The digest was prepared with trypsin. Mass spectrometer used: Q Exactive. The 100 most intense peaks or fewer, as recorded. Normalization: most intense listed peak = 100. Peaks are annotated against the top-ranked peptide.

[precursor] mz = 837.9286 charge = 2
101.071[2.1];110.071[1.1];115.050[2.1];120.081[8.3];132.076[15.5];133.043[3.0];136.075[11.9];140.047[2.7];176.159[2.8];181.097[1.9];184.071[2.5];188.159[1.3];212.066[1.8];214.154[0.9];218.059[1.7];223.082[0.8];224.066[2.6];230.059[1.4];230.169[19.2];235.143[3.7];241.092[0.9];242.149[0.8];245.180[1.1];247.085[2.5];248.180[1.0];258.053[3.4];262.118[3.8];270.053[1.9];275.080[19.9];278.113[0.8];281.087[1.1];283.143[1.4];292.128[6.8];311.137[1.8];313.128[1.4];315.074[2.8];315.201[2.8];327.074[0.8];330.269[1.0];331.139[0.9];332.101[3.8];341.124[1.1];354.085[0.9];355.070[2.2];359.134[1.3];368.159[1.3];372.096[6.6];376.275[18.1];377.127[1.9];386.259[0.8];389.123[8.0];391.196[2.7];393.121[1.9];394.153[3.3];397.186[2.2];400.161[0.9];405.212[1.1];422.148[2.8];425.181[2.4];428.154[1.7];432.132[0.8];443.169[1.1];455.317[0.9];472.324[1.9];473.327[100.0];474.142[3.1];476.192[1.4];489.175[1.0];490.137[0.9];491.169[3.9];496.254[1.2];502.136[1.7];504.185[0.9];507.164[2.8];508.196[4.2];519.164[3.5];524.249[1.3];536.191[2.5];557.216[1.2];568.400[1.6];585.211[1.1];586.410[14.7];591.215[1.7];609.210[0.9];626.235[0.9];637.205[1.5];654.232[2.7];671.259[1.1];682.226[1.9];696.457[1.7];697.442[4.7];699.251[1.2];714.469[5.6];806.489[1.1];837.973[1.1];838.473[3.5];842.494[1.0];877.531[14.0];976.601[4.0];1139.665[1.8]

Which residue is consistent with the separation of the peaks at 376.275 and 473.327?
It works out to 97.052, which fits proline (P) (residue mass 97.053).

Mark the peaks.
376.275 -> y1+ +K[TMT6plex], 473.327 -> y2+ +P, 586.410 -> y3+ +L, 714.469 -> y4+ +Q, 877.531 -> y5+ +Y, 976.601 -> y6+ +V, 1139.665 -> y7+ +Y, 275.080 -> b2+ +NC[Carbamidomethyl], 332.101 -> b3+ +G, 389.123 -> b4+ +G, 536.191 -> b5+ +F, 699.251 -> b6+ +Y, 455.317 -> y2-H2O+, 568.400 -> y3-H2O+, 696.457 -> y4-H2O+, 697.442 -> y4-NH3+, 258.053 -> b2-NH3+, 315.074 -> b3-NH3+, 372.096 -> b4-NH3+, 519.164 -> b5-NH3+, 682.226 -> b6-NH3+, 247.085 -> a2+, 508.196 -> a5+, 671.259 -> a6+, 115.050 -> int GG, 214.154 -> int QL-CO, 218.059 -> int C[Carbamidomethyl]G, 242.149 -> int QL, 262.118 -> int GGF, 283.143 -> int FY-CO, 292.128 -> int YQ, 311.137 -> int FY, 368.159 -> int GFY, 391.196 -> int VYQ, 405.212 -> int YQL, 422.148 -> int C[Carbamidomethyl]GGF, 425.181 -> int GGFY, 101.071 -> immonium Q, 120.081 -> immonium F, 133.043 -> immonium C(cam), 136.075 -> immonium Y, 230.169 -> whole tag

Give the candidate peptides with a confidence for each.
{"NC[Carbamidomethyl]GGFYVYQLPK[TMT6plex]": "99%"}